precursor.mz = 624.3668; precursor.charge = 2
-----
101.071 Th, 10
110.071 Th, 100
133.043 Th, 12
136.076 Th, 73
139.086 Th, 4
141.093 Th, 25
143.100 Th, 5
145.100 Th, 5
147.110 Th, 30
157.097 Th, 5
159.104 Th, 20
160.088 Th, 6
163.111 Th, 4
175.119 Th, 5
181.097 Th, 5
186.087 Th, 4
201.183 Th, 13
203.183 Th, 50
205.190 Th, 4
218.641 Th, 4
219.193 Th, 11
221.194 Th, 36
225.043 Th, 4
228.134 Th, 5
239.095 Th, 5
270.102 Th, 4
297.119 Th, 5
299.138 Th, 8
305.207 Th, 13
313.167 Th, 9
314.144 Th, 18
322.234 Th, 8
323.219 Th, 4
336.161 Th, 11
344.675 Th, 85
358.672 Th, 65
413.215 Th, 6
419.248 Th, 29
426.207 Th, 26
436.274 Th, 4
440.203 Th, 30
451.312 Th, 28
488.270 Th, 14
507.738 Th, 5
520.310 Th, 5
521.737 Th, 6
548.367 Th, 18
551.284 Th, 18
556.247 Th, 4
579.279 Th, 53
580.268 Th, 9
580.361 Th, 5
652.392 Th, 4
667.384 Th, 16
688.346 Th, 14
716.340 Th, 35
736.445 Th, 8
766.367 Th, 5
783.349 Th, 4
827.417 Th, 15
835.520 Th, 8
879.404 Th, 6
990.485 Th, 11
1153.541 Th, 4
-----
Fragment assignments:
451.31  y1 +K[iTRAQ8plex]
548.37  y2 +P
736.45  y4 +TS
835.52  y5 +V
186.09  b2 +NA
314.14  b3 +Q
413.22  b4 +V
297.12  b3-NH3
101.07  imm. Q
Possible sequences:
#1 NAQVVTSPK[iTRAQ8plex] [75%]
#2 something unlisted [25%]
Observed mass: 1246.719 Da

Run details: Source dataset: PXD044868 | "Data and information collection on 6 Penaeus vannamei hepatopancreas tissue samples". The sample material stems from Penaeus vannamei. Experimental condition: material: hepatopancreas; treatment: white spot syndrome virus infection; time: 12 h post infection. Enzyme: trypsin. Instrument = Q Exactive HF.